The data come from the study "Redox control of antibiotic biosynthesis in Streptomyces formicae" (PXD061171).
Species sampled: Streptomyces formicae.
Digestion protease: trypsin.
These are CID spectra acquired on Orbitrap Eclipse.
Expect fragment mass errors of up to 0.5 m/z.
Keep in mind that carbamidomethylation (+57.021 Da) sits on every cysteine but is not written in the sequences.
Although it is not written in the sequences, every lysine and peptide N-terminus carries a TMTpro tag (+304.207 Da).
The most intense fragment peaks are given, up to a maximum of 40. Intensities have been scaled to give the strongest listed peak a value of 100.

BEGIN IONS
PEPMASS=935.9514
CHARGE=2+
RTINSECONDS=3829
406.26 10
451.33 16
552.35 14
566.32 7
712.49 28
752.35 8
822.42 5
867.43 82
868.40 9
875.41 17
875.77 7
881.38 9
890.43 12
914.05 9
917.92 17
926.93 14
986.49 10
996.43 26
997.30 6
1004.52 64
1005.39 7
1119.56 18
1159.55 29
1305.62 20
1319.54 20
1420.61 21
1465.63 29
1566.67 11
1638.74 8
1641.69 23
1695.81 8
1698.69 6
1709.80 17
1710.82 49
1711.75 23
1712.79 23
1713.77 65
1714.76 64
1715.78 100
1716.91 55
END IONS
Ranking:
- TCWDEYCTK, confident
PTMs: only the fixed ones; Precursor mass error: -0.2 ppm; Backbone bonds with an ion: 8 of 8; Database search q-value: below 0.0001; Protein: Uncharacterized protein (KY5_3446, A0A291QAI6); Protein positions: 23-31; Taxon: Streptomyces formicae; Precursor neutral mass: 1869.888 Da
Peak assignments:
ion	m/z
b1	406.26
y1	451.33
y2	552.35
b2	566.32
y3	712.49
b3	752.35
b4	867.43
b4 isotope	868.40
y4	875.41
precursor-H2O(2+)	926.93
y5-H2O	986.49
b5	996.43
b5 isotope	997.30
y5	1004.52
y5 isotope	1005.39
y6	1119.56
b6	1159.55
y7	1305.62
b7	1319.54
b8	1420.61
y8	1465.63